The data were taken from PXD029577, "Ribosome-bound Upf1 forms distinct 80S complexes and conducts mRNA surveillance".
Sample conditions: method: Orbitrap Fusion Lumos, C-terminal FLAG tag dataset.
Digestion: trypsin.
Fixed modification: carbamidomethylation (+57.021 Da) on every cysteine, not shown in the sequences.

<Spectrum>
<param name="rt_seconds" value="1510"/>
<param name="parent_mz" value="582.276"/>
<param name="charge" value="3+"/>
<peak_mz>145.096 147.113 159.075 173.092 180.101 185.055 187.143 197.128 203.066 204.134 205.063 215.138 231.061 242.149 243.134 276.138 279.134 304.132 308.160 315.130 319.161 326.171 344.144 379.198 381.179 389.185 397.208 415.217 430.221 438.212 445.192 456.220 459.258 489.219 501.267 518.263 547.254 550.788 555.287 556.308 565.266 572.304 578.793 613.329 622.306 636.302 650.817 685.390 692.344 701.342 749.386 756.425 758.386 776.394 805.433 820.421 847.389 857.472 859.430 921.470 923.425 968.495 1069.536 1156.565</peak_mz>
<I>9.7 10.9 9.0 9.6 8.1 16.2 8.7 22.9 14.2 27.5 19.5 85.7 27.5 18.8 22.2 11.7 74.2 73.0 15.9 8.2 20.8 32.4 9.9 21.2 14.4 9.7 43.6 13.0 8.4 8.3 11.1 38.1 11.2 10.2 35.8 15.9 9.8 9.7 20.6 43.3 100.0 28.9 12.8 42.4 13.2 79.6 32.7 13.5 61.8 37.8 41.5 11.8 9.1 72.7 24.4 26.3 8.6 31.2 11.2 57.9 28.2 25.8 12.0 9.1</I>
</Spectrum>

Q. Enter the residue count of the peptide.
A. It has 16 residues.

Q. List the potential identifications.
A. {"DDITGSSTYIHVHDGK": "99%"}

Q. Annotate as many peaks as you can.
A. 147.113 y1+, 203.066 a2+, 204.134 y2+, 231.061 b2+, 319.161 y3+, 344.144 b3+, 438.212 y4-H2O+, 445.192 b4+, 456.220 y4+, 489.219 int HVHD, 555.287 y5+, 578.793 y10++, 622.306 y11++, 636.302 b12-H2O++, 650.817 y12++, 692.344 y6+, 701.342 y13++, 805.433 y7+, 968.495 y8+, 1069.536 y9+, 1156.565 y10+

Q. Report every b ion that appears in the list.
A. b2, b3 and b4.